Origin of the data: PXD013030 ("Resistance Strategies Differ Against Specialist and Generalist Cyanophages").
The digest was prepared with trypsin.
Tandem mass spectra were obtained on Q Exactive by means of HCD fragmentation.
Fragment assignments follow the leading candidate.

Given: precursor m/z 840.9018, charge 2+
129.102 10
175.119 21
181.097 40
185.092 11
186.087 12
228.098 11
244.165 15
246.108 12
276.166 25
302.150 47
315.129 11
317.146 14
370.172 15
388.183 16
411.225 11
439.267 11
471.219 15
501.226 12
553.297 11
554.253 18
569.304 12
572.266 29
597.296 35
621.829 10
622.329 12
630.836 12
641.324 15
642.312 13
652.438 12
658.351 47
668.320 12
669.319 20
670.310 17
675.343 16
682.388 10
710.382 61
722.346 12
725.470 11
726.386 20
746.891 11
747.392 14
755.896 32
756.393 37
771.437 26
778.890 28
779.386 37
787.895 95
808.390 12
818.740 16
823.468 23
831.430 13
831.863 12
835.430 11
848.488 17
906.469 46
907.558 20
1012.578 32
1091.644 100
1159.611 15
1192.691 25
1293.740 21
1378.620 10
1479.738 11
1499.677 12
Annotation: [(175.119, "y1"), (228.098, "b2"), (276.166, "y2"), (388.183, "y3-NH3"), (658.351, "y6-CH4SO"), (722.346, "y6"), (771.437, "y7-CH4SO"), (835.430, "y7"), (906.469, "y8"), (1012.578, "y10-CH4SO"), (1159.611, "y11-CH4SO")]
Possible identities: {"[Acetyl]-ANETM[Oxidation]GIALGM[Oxidation]IETR": "very likely"}
Modified residues: acetylation on the N-terminus, oxidation on M5 and oxidation on M11; Calculated monoisotopic mass: 1679.7859 Da; Explained intensity: 19%; Backbone bonds with an ion: 6 of 14; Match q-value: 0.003; Observed mass: 1679.789 Da; Order taken from the database: A1-N2, E3-I7, G10-E13